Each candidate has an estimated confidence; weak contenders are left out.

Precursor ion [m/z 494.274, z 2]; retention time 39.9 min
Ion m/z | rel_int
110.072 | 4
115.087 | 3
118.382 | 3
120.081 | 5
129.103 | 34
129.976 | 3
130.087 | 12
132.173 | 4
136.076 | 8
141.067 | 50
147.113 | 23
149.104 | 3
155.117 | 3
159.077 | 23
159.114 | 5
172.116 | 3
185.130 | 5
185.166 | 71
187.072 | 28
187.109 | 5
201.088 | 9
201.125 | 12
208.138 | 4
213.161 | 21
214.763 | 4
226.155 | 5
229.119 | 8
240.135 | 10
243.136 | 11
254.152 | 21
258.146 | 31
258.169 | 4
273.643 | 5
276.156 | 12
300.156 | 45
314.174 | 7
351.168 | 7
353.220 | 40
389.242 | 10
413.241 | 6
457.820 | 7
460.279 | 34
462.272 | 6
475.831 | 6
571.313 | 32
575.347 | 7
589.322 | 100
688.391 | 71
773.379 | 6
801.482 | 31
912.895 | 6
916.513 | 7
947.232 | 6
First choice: ADLVEALEK
Estimated confidence: high
Not ruled out: none close
Modified residues: none | Calculated mass: 986.5284 Da | Intensity explained: 72% | Protein match: Heterogeneous nuclear ribonucleoprotein L-like (HNRNPLL, Q8WVV9) | Organism: Homo sapiens | Observed mass: 986.533 Da
Fragment annotation:
- y1-H2O, 129.103
- y1-NH3, 130.087
- y1, 147.113
- a2, 159.077
- int(AL), 185.130
- int(LV-CO), 185.166
- b2, 187.072
- int(EA), 201.088
- int(DL-CO), 201.125
- int(LV), 213.161
- int(DL), 229.119
- int(LE), 243.136
- y2-H2O, 258.146
- y2, 276.156
- b3, 300.156
- int(EAL), 314.174
- y3, 389.242
- int(LVEA), 413.241
- y4, 460.279
- y5-H2O, 571.313
- y5, 589.322
- y6, 688.391
- y7, 801.482

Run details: Taxonomy: Homo sapiens. The peptide ions were fragmented by HCD.